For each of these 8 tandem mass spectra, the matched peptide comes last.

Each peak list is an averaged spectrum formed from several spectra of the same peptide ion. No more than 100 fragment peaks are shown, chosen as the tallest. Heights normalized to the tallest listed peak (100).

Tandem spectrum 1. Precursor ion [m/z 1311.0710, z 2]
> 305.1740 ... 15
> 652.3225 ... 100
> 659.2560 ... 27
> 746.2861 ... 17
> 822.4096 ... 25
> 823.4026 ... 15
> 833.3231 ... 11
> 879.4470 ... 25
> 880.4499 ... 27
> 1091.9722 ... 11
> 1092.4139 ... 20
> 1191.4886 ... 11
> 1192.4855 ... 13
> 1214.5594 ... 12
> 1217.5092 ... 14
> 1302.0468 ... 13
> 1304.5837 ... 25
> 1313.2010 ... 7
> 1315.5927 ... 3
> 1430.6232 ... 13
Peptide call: TSSYGYSSMQVTDDGYGGLPSYASK
ID confidence: 90%
Bonds covered: 11 of 24
Ions assigned: {"305.17": "y(3)", "652.32": "y(6)", "659.26": "b(6)", "746.29": "b(7)", "822.41": "y(8)", "823.40": "y(8)+i", "833.32": "b(8)", "879.45": "y(9)", "880.45": "y(9)+i", "1091.97": "y(21)^2", "1092.41": "b(10)", "1191.49": "b(11)", "1192.49": "b(11)+i", "1214.56": "y(12)", "1302.05": "p-H2O^2", "1430.62": "y(14)"}

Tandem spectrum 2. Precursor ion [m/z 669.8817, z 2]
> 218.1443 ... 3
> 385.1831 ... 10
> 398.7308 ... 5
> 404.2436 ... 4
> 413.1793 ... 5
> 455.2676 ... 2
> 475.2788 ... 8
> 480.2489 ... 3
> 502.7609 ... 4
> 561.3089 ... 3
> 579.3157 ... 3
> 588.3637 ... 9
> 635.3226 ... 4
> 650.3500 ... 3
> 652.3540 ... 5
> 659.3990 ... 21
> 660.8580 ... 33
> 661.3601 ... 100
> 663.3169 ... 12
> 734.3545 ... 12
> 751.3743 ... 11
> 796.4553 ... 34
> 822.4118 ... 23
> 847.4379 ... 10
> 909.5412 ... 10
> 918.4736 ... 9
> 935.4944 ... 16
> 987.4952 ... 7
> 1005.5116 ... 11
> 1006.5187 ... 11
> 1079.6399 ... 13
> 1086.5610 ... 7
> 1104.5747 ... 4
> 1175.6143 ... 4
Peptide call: QMGLIHAIASVAK
ID confidence: 99%
Bonds covered: 8 of 12
Ions assigned: {"218.14": "y(2)", "398.73": "y(8)^2", "404.24": "y(4)", "413.18": "b(4)-NH3", "455.27": "y(9)^2", "475.28": "y(5)", "502.76": "b(10)-H2O^2", "561.31": "b(11)^2", "588.36": "y(6)", "659.40": "y(7)", "660.86": "p-H2O^2", "661.36": "p-NH3^2", "663.32": "b(6)-NH3", "734.35": "b(7)-NH3", "751.37": "b(7)", "796.46": "y(8)", "847.44": "b(8)-NH3", "909.54": "y(9)", "918.47": "b(9)-NH3", "935.49": "b(9)", "1005.51": "b(10)-NH3", "1006.52": "b(10)-NH3+i", "1079.64": "y(11)", "1104.57": "b(11)-NH3", "1175.61": "b(12)-NH3"}

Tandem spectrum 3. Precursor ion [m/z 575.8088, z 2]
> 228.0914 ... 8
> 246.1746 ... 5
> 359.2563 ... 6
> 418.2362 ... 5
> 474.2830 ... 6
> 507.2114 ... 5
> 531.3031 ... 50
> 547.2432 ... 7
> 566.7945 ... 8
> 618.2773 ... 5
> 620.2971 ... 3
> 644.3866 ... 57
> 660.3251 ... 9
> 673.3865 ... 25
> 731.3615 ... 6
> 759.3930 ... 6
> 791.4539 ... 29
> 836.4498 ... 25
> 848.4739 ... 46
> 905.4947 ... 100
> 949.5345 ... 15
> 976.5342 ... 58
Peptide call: SSAGGFLGDLVK
ID confidence: 99%
Bonds covered: 9 of 11
Ions assigned: {"228.09": "b(3)-H2O", "246.17": "y(2)", "359.26": "y(3)", "474.28": "y(4)", "507.21": "b(6)", "531.30": "y(5)", "566.79": "p-H2O^2", "620.30": "b(7)", "644.39": "y(6)", "791.45": "y(7)", "848.47": "y(8)", "905.49": "y(9)", "976.53": "y(10)"}

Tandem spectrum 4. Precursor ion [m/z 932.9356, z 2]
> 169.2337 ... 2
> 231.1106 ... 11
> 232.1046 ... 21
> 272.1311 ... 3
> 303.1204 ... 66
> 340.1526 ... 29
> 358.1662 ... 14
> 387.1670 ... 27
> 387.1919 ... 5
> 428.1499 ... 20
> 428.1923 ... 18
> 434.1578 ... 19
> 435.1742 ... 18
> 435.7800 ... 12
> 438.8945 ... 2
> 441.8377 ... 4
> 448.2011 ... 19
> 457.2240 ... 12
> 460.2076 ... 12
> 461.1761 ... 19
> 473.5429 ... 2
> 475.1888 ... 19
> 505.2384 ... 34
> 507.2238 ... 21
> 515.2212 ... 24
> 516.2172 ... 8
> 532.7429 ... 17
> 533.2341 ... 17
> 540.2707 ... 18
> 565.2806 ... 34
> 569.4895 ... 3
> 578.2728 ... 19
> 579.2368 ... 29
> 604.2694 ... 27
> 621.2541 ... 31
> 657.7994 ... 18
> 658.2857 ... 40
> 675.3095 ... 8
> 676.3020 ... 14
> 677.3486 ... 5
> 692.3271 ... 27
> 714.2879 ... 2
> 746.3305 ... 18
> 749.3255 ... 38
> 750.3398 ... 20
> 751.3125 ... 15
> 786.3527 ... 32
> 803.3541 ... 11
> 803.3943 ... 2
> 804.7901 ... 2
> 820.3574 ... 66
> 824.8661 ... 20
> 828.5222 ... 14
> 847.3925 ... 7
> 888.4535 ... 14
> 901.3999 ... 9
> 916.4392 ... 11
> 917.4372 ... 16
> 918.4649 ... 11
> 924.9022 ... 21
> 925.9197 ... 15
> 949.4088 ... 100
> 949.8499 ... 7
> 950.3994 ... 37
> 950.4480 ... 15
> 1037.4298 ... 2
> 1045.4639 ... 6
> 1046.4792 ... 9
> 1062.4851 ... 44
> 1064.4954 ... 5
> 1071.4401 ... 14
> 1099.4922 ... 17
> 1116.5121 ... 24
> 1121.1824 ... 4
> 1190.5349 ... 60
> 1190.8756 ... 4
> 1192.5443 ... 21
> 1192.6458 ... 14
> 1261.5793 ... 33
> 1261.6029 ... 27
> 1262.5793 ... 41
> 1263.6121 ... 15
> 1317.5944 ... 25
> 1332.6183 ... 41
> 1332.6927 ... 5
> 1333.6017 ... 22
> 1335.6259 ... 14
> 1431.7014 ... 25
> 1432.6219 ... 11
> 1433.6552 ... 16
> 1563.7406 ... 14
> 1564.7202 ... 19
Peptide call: SSQMVAAQLEAQNMNSR
ID confidence: 99%
Bonds covered: 11 of 16
Ions assigned: {"231.11": "MV internal", "303.12": "b(3)", "358.17": "y(3)-H2O", "434.16": "b(4)", "475.19": "y(8)^2", "505.24": "a(5)", "507.22": "y(4)", "515.22": "b(5)-H2O", "516.22": "b(5)-NH3", "533.23": "b(5)", "604.27": "b(6)", "621.25": "y(5)", "657.80": "y(12)-H2O^2", "658.29": "b(7)-NH3", "675.31": "b(7)", "749.33": "y(6)", "750.34": "y(6)+i", "786.35": "b(8)-NH3", "803.35": "b(8)", "820.36": "y(7)", "888.45": "a(9)", "916.44": "b(9)", "949.41": "y(8)", "950.40": "y(8)+i", "1045.46": "b(10)", "1062.49": "y(9)", "1099.49": "b(11)-NH3", "1116.51": "b(11)", "1190.53": "y(10)", "1261.60": "y(11)", "1332.62": "y(12)", "1333.60": "y(12)+i", "1431.70": "y(13)"}

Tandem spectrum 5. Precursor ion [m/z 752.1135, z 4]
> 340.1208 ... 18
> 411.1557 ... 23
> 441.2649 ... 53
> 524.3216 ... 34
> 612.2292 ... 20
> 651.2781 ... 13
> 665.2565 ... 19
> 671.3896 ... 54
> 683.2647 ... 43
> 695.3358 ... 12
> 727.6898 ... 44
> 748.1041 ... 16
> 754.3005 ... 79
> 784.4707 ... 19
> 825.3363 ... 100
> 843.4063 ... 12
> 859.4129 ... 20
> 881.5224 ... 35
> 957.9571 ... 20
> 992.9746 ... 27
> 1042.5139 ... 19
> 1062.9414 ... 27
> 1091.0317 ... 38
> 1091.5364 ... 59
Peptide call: SDHAGGSAAAPVATQAHFDSMDPLFHVLR
ID confidence: 90%
Bonds covered: 12 of 28
Ions assigned: {"340.12": "b(3)", "411.16": "b(4)", "441.26": "y(7)^2", "524.32": "y(4)", "612.23": "b(7)", "665.26": "b(8)-H2O", "671.39": "y(5)", "683.26": "b(8)", "695.34": "y(18)^3", "727.69": "y(19)^3", "754.30": "b(9)", "784.47": "y(6)", "825.34": "b(10)", "881.52": "y(7)", "992.97": "y(17)^2", "1042.51": "y(18)^2", "1062.94": "b(22)^2", "1091.03": "y(19)^2", "1091.54": "y(19)^2+i"}

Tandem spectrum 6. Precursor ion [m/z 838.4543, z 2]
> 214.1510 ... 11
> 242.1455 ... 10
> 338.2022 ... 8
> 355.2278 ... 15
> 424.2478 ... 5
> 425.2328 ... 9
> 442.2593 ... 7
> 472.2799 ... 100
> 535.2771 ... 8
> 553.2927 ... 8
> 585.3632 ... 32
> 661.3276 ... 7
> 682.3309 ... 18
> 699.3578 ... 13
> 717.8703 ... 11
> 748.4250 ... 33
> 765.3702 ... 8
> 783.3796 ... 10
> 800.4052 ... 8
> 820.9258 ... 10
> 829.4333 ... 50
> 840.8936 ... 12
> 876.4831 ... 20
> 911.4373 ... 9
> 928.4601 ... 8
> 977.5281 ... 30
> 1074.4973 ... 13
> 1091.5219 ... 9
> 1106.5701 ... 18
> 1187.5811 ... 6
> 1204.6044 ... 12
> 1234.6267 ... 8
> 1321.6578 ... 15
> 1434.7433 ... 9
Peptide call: QILSQETQYLPVTR
ID confidence: 99%
Bonds covered: 9 of 13
Ions assigned: {"214.15": "a(2)", "242.15": "b(2)", "338.20": "b(3)-NH3", "355.23": "b(3)", "424.25": "b(4)-H2O", "425.23": "b(4)-NH3", "442.26": "b(4)", "472.28": "y(4)", "553.29": "b(5)-NH3", "585.36": "y(5)", "661.33": "y(11)^2", "682.33": "b(6)-NH3", "699.36": "b(6)", "717.87": "y(12)^2", "748.43": "y(6)", "783.38": "b(7)-NH3", "800.41": "b(7)", "829.43": "p-H2O^2", "876.48": "y(7)", "911.44": "b(8)-NH3", "928.46": "b(8)", "977.53": "y(8)", "1074.50": "b(9)-NH3", "1091.52": "b(9)", "1106.57": "y(9)", "1187.58": "b(10)-NH3", "1204.60": "b(10)", "1234.63": "y(10)", "1321.66": "y(11)", "1434.74": "y(12)"}

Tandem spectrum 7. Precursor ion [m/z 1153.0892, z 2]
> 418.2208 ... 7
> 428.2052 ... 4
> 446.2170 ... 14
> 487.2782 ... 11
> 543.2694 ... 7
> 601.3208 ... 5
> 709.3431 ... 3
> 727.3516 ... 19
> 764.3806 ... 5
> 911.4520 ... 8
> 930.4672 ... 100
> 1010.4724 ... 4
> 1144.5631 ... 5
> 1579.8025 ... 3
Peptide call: TSSGLPPSPGEGLTLFYNPAATK
ID confidence: 90%
Bonds covered: 8 of 22
Ions assigned: {"418.22": "a(5)", "428.21": "b(5)-H2O", "446.22": "b(5)", "487.28": "y(5)", "543.27": "b(6)", "601.32": "y(6)", "709.34": "b(8)-H2O", "727.35": "b(8)", "764.38": "y(7)", "911.45": "y(8)", "930.47": "y(18)^2", "1010.47": "b(11)", "1144.56": "p-NH3^2"}

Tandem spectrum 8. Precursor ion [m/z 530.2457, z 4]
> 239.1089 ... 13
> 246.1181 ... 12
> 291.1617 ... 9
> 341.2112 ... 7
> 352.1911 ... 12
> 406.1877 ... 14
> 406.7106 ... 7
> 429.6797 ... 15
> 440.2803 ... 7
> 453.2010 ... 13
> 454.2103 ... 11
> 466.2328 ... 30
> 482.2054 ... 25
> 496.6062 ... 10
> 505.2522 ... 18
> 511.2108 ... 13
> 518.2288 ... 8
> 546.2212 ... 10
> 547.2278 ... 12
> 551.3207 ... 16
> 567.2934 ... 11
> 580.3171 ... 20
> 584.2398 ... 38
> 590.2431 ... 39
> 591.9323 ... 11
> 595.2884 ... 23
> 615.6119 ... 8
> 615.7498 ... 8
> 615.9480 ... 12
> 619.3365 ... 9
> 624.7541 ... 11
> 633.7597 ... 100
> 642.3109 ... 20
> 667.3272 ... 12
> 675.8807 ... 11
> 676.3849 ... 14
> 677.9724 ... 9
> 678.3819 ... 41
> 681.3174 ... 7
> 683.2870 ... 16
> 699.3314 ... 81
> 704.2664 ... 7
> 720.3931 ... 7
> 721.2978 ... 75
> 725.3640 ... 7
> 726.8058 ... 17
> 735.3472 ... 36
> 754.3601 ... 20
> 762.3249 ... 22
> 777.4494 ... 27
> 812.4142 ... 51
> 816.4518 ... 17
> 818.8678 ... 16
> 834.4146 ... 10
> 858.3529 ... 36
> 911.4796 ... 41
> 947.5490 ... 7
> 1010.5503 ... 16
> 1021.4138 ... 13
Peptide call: SWAHLASVSSAYHHMYDR
ID confidence: 99%
Bonds covered: 13 of 17
Ions assigned: {"246.12": "a(2)", "429.68": "y(6)^2", "453.20": "y(3)", "454.21": "a(4)", "482.21": "b(4)", "511.21": "y(7)^2", "567.29": "a(5)", "584.24": "y(4)", "590.24": "y(9)^2", "591.93": "y(15)^3", "595.29": "b(5)", "615.61": "y(16)^3", "615.95": "y(16)^3+i", "624.75": "y(10)-H2O^2", "633.76": "y(10)^2", "683.29": "y(11)^2", "704.27": "y(5)-NH3", "721.30": "y(5)", "726.81": "y(12)^2", "735.35": "b(7)-H2O", "762.32": "y(13)^2", "818.87": "y(14)^2", "834.41": "b(8)-H2O", "858.35": "y(6)", "1021.41": "y(7)"}

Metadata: The sample was sourced from Zea mays. Tandem mass spectra were obtained by CID.